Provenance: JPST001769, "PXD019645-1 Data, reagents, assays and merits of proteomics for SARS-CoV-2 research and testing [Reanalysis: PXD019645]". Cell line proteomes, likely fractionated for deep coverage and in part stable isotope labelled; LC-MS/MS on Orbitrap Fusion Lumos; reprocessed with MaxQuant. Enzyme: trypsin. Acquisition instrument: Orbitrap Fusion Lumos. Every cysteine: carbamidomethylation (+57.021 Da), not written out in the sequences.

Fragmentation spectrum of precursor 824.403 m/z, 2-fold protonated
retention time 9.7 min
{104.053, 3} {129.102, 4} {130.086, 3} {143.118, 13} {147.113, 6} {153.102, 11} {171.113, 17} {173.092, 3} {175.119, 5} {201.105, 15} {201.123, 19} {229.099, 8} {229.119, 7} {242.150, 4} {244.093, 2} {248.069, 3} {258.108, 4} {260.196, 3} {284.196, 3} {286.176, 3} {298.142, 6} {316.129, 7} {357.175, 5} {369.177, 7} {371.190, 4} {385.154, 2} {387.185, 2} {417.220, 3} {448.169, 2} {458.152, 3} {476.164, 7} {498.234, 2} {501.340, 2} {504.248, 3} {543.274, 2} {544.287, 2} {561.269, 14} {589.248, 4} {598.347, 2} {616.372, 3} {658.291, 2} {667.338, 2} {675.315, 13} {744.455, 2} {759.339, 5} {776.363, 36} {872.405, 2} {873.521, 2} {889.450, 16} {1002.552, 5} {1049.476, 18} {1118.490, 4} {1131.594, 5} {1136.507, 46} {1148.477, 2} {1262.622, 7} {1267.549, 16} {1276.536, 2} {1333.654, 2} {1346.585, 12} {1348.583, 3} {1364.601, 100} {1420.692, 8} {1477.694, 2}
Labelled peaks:
175.119,y(1) +R
417.220,y(4) +GAN
504.248,y(5) +S
561.269,y(6) +G
675.315,y(7) +N
776.363,y(8) +T
889.450,y(9) +I
1049.476,y(10) +C
1136.507,y(11) +S
1267.549,y(12) +M
1364.601,y(13) +P
1477.694,y(14) +I
171.113,b(2) +AV
284.196,b(3) +I
658.291,y(7)-17
1118.490,y(11)-18
1346.585,y(13)-18
153.102,b(2)-18
143.118,a(2)
201.105,int. PM-28
229.099,int. PM
248.069,int. SC
316.129,int. PMS
476.164,int. PMSC
589.248,int. PMSCI
104.053,immonium M
ID: AVIPMSCITNGSGANR, 99%
Molecular formula: C66H114N22O23S2; Intensity explained: 72%; Bond coverage: 12 of 15; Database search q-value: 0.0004; Stretches of unproven order: A1-V2, G13-N15